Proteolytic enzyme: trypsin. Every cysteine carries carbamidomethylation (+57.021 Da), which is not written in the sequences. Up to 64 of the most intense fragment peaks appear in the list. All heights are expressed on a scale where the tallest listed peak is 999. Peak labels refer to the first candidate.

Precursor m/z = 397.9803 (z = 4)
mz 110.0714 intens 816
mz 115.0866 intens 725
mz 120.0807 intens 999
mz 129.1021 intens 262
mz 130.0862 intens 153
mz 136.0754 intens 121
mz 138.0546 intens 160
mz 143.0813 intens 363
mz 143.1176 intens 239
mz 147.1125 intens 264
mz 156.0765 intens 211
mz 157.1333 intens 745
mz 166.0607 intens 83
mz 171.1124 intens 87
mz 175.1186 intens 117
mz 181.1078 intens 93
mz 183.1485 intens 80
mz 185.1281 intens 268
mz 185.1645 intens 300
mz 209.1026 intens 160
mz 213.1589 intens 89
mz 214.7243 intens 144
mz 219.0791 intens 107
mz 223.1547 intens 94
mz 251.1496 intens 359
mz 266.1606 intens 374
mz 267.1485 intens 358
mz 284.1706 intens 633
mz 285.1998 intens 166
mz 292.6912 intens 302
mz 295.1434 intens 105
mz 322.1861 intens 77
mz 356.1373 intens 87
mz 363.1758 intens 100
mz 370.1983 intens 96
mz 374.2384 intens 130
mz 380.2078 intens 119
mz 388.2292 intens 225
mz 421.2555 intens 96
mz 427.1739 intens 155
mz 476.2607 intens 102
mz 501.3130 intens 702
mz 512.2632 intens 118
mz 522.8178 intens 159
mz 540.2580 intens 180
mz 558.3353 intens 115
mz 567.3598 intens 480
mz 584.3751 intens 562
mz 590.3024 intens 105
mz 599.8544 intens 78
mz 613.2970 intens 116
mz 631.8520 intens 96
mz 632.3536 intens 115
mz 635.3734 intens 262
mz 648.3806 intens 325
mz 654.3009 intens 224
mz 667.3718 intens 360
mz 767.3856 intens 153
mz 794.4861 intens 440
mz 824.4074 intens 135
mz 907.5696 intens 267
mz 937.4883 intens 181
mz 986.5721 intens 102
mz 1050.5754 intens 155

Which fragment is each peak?
110.0714 [imm. H], 115.0866 [a2], 129.1021 [y1-H2O], 130.0862 [y1-NH3], 143.0813 [b2], 147.1125 [y1], 266.1606 [y2-H2O], 284.1706 [y2], 322.1861 [internal AHL], 356.1373 [internal M(+15.99)AH], 421.2555 [internal GIIH], 427.1739 [internal AM(+15.99)AH], 522.8178 [y10++], 558.3353 [y11++], 567.3598 [y5], 599.8544 [y12-CH4SO++], 631.8520 [y12++], 632.3536 [y12++ isotope], 635.3734 [y13-CH4SO++], 667.3718 [y13++], 794.4861 [y8], 907.5696 [y9]

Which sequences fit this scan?
AAIAM(+15.99)AHLGGIGIIHK
P(correct): 99%

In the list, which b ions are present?
b2.

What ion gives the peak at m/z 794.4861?
m/z 794.4861 corresponds to y8, i.e. the last 8 residues (GGIGIIHK), charge 1+.